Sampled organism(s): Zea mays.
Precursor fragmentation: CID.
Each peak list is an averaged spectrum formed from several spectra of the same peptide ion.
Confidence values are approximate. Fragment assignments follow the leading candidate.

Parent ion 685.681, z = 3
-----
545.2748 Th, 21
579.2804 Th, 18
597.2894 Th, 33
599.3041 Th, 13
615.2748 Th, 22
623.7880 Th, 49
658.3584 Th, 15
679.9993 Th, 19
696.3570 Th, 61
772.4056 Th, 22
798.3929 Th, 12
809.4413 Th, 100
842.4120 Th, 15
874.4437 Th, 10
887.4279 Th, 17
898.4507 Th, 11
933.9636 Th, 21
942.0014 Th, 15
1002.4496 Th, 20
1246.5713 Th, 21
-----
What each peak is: 545.2748 -> y4 | 658.3584 -> y5 | 772.4056 -> y6 | 887.4279 -> y7 | 1002.4496 -> y8 | 1246.5713 -> y10 | 623.7880 -> y10^2 | 798.3929 -> y13^2 | 898.4507 -> y15^2 | 599.3041 -> y15^3 | 933.9636 -> y16^2 | 597.2894 -> b6 | 696.3570 -> b7 | 809.4413 -> b8 | 615.2748 -> y10-17^2 | 579.2804 -> b6-18 | 679.9993 -> precursor-17^3
Interpretation: STALSHVIPFDDNINFHK - 99%
Monoisotopic mass: 2054.0221 Da
Intensity explained: 92%
Order taken from the database: S1-T2, L4-S5, P9-F10, N15-K18